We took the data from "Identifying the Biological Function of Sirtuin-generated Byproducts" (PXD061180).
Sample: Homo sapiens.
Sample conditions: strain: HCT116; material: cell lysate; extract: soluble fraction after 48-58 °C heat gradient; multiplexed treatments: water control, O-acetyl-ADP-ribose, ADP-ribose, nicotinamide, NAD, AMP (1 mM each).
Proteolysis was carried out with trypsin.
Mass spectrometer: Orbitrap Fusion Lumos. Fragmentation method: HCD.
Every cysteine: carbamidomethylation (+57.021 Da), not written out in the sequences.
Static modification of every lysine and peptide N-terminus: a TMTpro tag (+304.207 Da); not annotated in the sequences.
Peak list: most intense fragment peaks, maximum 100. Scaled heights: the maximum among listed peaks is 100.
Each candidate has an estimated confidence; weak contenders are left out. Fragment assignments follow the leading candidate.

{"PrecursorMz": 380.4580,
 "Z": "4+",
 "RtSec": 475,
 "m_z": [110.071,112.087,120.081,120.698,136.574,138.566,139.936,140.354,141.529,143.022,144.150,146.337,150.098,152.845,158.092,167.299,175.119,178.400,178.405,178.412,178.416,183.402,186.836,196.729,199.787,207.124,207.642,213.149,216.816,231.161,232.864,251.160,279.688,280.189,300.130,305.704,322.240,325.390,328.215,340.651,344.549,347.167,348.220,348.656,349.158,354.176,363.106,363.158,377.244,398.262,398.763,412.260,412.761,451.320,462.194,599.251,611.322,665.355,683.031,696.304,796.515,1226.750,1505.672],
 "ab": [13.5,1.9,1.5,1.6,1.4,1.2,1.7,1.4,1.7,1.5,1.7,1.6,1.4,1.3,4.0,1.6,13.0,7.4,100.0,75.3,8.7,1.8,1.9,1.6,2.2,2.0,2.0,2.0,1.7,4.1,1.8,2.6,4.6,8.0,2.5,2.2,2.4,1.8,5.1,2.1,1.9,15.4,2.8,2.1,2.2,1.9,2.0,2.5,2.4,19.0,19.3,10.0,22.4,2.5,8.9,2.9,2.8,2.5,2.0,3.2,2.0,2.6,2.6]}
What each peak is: y1 = 175.119, y3 = 347.167, y4 = 462.194, y5 = 599.251, y5^2+ = 300.130, y6 = 696.304, y6^2+ = 348.656, b1^2+ = 231.161, b2^2+ = 279.688, b3^2+ = 328.215, b5^2+ = 412.260, y1-17 = 158.092, y2-18^2+ = 136.574, H immonium = 110.071, R-17 immonium = 112.087
Peptide call: RPPPAPHDGDR
Confidence: 99%
Elemental formula: C59[13C]7H104N20[15N]2O19
Precursor mass error: +0.3 ppm
Bonds covered: 8 of 10
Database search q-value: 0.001
Source protein: Protein PRRC2A (PRRC2A, P48634)
Observed mass: 1517.803 Da
Residues the ladder does not order: P4-A5, G9-D10